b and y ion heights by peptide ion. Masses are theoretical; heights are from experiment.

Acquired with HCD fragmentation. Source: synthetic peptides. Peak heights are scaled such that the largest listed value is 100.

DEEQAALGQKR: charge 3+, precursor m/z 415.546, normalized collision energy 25
> 175.119;3 <y1>
> 244.651;4 <y4++>
> 245.077;36 <b2>
> 301.193;9 <y5++>
> 303.214;2 <y2>
> 336.711;16 <y6++>
> 372.230;32 <y7++>
> 374.119;4 <b3>
> 431.272;2 <y3>
> 436.259;31 <y8++>
> 488.294;21 <y4>
> 500.780;100 <y9++>
> 565.302;6 <y10++>
> 573.215;1 <b5>
> 601.378;12 <y5>
> 672.415;8 <y6>
> 743.452;10 <y7>

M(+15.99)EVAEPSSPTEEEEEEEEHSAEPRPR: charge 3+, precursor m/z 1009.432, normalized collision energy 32
> 272.172;3 <y2>
> 277.085;31 <b2>
> 376.154;41 <b3>
> 447.191;11 <b4>
> 525.326;17 <y4>
> 576.233;5 <b5>
> 733.337;1 <y12++>
> 797.858;1 <y13++>
> 812.437;1 <y7>
> 862.380;2 <y14++>
> 926.901;3 <y15++>
> 949.496;4 <y8>
> 991.422;1 <y16++>
> 1041.946;1 <y17++>
> 1078.539;1 <y9>
> 1090.472;9 <y18++>
> 1133.988;4 <y19++>
> 1177.504;7 <y20++>
> 1207.581;1 <y10>
> 1226.031;100 <y21++>
> 1290.552;10 <y22++>
> 1326.071;28 <y23++>
> 1336.624;1 <y11>
> 1375.605;9 <y24++>
> 1465.667;1 <y12>

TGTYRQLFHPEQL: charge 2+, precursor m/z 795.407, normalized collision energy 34
> 132.102;4 <y1>
> 159.076;2 <b2>
> 260.160;24 <y2>
> 389.203;3 <y3>
> 486.256;45 <y4>
> 552.783;23 <b9++>
> 579.289;8 <b5>
> 601.309;3 <b10++>
> 623.315;4 <y5>
> 665.831;23 <b11++>
> 707.347;7 <b6>
> 716.373;3 <y11++>
> 729.860;12 <b12++>
> 820.431;13 <b7>
> 967.500;52 <b8>
> 1104.558;100 <b9>

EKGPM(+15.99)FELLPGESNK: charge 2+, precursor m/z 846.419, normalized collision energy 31
> 147.113;7 <y1>
> 258.145;4 <b2>
> 261.156;7 <y2>
> 315.166;4 <b3>
> 348.188;16 <y3>
> 534.252;6 <y5>
> 631.305;100 <y6>
> 689.340;10 <y12++>
> 706.323;1 <b6>
> 717.850;6 <y13++>
> 744.389;17 <y7>
> 781.898;8 <y14++>
> 835.365;2 <b7>
> 857.473;10 <y8>
> 948.450;4 <b8>
> 986.515;9 <y9>
> 1061.534;13 <b9>
> 1133.584;9 <y10>
> 1280.619;3 <y11>
> 1344.650;2 <b12>
> 1377.672;3 <y12>
> 1434.693;9 <y13>

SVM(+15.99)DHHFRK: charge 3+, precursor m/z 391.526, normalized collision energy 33
> 147.113;14 <y1>
> 187.108;17 <b2>
> 294.174;24 <y4++>
> 303.214;15 <y2>
> 362.704;100 <y5++>
> 420.217;18 <y6++>
> 450.282;49 <y3>
> 493.735;53 <y7++>
> 543.269;8 <y8++>
> 587.341;95 <y4>
> 724.400;16 <y5>
> 839.427;10 <y6>

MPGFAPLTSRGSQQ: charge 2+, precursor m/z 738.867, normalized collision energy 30
> 147.076;4 <y1>
> 229.101;7 <b2>
> 286.122;12 <b3>
> 433.190;12 <b4>
> 487.257;10 <y9++>
> 504.228;22 <b5>
> 522.775;3 <y10++>
> 575.290;1 <y5>
> 662.322;5 <y6>
> 665.832;2 <b13++>
> 673.347;32 <y13++>
> 763.369;8 <y7>
> 876.453;5 <y8>
> 973.506;100 <y9>
> 1044.543;29 <y10>
> 1191.612;5 <y11>
> 1248.633;14 <y12>
> 1345.686;4 <y13>

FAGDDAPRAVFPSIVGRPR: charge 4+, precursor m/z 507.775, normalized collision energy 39
> 175.119;69 <y1>
> 219.113;25 <b2>
> 243.151;2 <y4++>
> 262.164;2 <y7+++>
> 272.172;26 <y2>
> 276.134;2 <b3>
> 292.685;14 <y5++>
> 349.227;6 <y6++>
> 392.743;1 <y7++>
> 428.273;9 <y3>
> 441.269;39 <y8++>
> 452.274;1 <y12+++>
> 484.625;12 <y13+++>
> 485.294;26 <y4>
> 508.304;100 <y14+++>
> 514.804;13 <y9++>
> 546.646;53 <y15+++>
> 564.338;5 <y10++>
> 584.363;28 <y5>
> 584.988;14 <y16+++>
> 599.856;11 <y11++>
> 603.995;78 <y17+++>
> 627.674;56 <y18+++>
> 697.447;8 <y6>
> 726.433;4 <y13++>
> 761.952;3 <y14++>
> 784.479;12 <y7>
> 819.465;3 <y15++>
> 881.532;13 <y8>
> 1000.485;10 <b10>
> 1028.600;2 <y9>